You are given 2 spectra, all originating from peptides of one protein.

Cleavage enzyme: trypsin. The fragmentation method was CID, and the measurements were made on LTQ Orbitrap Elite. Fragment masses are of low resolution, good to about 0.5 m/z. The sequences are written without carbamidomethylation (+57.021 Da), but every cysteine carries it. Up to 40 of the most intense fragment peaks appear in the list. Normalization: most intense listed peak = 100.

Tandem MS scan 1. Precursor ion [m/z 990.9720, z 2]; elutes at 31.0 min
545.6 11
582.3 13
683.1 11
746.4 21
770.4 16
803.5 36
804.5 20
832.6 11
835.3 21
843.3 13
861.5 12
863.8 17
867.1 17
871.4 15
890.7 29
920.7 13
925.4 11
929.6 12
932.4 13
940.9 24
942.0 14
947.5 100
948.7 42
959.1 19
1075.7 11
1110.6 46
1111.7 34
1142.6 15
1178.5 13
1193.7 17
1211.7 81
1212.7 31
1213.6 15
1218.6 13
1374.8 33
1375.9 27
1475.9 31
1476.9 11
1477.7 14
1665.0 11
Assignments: 947.5: y10 | 1211.7: y12 | 1110.6: y11 | 948.7: y10 isotope | 803.5: y8 | 1111.7: y11 isotope | 1374.8: y13 | 1212.7: y12 isotope | 1475.9: y14 | 890.7: y9 | 1375.9: y13 isotope | 746.4: y7 | 804.5: y8 isotope | 1193.7: y12-H2O | 770.4: b7 | 871.4: b8 | 843.3: a8 | 1178.5: b11 | 929.6: y10-H2O | 1476.9: y14 isotope | 832.6: y16++ | 545.6: y5
Assignment: AM(ox)VSTTYTYGSGSNSGLLR
Confidence: firm, 99%

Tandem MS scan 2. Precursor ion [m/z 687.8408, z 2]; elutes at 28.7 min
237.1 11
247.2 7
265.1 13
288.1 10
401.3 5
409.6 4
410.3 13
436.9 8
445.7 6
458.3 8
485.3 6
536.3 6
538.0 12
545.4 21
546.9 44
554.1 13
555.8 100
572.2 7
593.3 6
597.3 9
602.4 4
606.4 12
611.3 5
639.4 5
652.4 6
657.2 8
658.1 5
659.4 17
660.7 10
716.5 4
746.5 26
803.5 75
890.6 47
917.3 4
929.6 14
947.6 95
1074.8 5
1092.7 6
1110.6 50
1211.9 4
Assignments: 555.8: y11++ | 947.6: y10 | 803.5: y8 | 1110.6: y11 | 890.6: y9 | 546.9: y11-H2O++ | 746.5: y7 | 545.4: y5 | 659.4: y6 | 929.6: y10-H2O | 410.3: b3-H2O | 554.1: b5-H2O | 265.1: b2 | 606.4: y12++ | 237.1: a2 | 288.1: y2 | 597.3: y12-H2O++ | 436.9: y9-H2O++ | 458.3: y4 | 572.2: b5 | 247.2: b2-H2O | 445.7: y9++ | 485.3: b4 | 1092.7: y11-H2O | 611.3: b6-H2O | 401.3: y3 | 917.3: b9 | 716.5: b7
Assignment: YTYGSGSNSGLLR
Confidence: good, 90%

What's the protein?
Lipoprotein (MXAN_0962, Q1DDQ0, Myxococcus xanthus).

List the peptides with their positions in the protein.
AMVSTTYTYGSGSNSGLLR (689-707), YTYGSGSNSGLLR (695-707).

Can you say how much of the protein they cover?
19 of 1130 residues; coverage 2%.